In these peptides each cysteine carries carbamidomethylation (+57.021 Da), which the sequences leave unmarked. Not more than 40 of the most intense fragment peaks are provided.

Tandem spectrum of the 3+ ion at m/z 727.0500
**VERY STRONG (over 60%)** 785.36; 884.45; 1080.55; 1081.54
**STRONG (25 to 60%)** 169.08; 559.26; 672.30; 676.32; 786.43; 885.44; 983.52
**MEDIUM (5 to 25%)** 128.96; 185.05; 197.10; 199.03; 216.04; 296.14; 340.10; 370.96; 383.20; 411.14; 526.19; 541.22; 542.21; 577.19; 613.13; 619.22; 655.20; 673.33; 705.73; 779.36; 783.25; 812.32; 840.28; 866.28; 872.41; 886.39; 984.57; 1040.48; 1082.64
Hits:
- TNPAGNADEQTPVVLIRPSLS 0.90
Modified residues: none
Molecular formula: C93H155N27O33
Mass error: +0.1 ppm
Matched intensity: 60%
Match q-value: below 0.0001
Protein match: F420-0:Gamma-glutamyl ligase (Tery_4381, Q10WK3)
Measured neutral mass: 2178.128 Da
Order not fixed by the main ion series: T1-N2, P3-T11, R17-S21
Peaks accounted for:
  199.03 b2-NH3
  216.04 b2
  559.26 y5
  655.20 y12²⁺ or y6-NH3
  672.30 y6
  673.33 y6 M+1
  785.36 y7
  786.43 y7 M+1
  884.45 y8
  885.44 y8 M+1
  983.52 y9
  984.57 y9 M+1
  1080.55 y10
  1081.54 y10 M+1

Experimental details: The analysed material came from Trichodesmium erythraeum IMS101. Recorded for this sample: strain: IMS101. Proteins were subjected to digestion with trypsin. MS/MS acquired on Orbitrap Fusion. Fragment m/z values are accurate only to about 0.5.